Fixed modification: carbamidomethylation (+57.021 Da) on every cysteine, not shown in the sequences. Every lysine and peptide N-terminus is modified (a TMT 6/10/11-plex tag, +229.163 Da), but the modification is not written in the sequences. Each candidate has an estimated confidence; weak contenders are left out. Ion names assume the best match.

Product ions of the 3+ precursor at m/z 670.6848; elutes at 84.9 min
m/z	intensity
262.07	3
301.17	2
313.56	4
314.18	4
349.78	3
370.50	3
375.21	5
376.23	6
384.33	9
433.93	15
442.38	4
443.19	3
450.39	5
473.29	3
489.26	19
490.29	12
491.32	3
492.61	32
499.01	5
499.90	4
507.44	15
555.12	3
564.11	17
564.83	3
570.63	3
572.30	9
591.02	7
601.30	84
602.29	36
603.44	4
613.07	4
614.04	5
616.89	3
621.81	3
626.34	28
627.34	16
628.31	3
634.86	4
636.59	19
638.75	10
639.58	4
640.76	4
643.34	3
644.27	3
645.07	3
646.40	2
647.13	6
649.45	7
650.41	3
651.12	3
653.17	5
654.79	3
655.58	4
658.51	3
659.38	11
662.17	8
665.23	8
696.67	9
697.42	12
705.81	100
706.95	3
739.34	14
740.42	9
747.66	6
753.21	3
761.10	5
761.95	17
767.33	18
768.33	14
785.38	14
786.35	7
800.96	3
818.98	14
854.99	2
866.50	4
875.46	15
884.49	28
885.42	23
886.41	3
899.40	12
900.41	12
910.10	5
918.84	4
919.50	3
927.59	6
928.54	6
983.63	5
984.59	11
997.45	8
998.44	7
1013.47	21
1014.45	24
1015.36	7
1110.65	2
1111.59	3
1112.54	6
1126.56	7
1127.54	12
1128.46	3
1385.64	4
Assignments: 262.07 (y2 +SR); 375.21 (y3 +L); 489.26 (y4 +N); 626.34 (y5 +H); 739.34 (y6 +L); 899.40 (y7 +C); 1013.47 (y8 +N); 507.44 (y8(2+)); 1126.56 (y9 +I); 564.11 (y9(2+)); 705.81 (y12(2+) +PSV); 301.17 (b1 +A); 601.30 (b4 +NAD); 785.38 (b6 +PS); 884.49 (b7 +V); 997.45 (b8 +I); 1111.59 (b9 +N); 636.59 (b10(2+) +C); 767.33 (b6-H2O); 602.29 (b4 13C); 740.42 (y6 13C); 786.35 (b6 13C)
Ranked matches:
1. ANADPSVINCLHNLSR | 99%
Formula: C81[13C]4H141N26[15N]O27S; Precursor error: +0.5 ppm; Bond coverage: 11 of 15; Species: Homo sapiens; Stretches of unproven order: N2-D4, P5-S6, S15-R16

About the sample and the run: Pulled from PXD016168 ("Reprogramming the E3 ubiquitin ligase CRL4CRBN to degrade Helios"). The sample under study is from Homo sapiens. Recorded for this sample: run type: fraction series; strain: Jurkat; material: cells; health: T-cell acute lymphoblastic leukemia cell line; time: 4 hours; tmt channels: vehicle (DMSO) x3, ALV1 1 µM, ALV2 1 µM; fraction: 5. Proteins were digested with trypsin. Spectra were recorded on Orbitrap Fusion Lumos using CID fragmentation. Fragment tolerance: 0.5 m/z.